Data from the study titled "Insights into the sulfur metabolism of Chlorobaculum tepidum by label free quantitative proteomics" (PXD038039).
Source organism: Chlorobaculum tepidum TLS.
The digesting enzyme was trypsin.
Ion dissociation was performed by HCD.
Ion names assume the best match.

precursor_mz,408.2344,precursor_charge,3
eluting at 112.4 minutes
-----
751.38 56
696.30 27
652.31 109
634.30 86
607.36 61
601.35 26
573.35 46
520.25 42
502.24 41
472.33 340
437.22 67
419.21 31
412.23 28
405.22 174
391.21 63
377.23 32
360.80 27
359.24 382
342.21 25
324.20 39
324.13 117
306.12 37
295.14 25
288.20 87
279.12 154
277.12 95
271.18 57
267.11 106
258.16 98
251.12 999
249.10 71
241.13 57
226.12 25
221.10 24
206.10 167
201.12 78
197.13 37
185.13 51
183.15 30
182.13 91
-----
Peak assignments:
| m/z | ion |
|---|---|
| 249.10 | b2-H2O |
| 267.11 | b2 |
| 271.18 | y2-NH3 |
| 288.20 | y2 |
| 306.12 | b3-H2O |
| 324.13 | b3 |
| 342.21 | y3-NH3 |
| 359.24 | y3 |
| 419.21 | b4-H2O |
| 437.22 | b4 |
| 472.33 | y4 |
| 520.25 | b5-H2O |
| 634.30 | b6-H2O |
| 652.31 | b6 |
| 751.38 | b7 |
Matches:
* EHGITNVLALR, 0.99
PTMs: none
Precursor mass error: -1.3 ppm
Matched intensity: 39%
Protein match: Methylenetetrahydrofolate reductase (metF, Q8KCP5)
Location: 98-108
Observed mass: 1221.681 Da
Residues the ladder does not order: E1-H2, T5-N6, L10-R11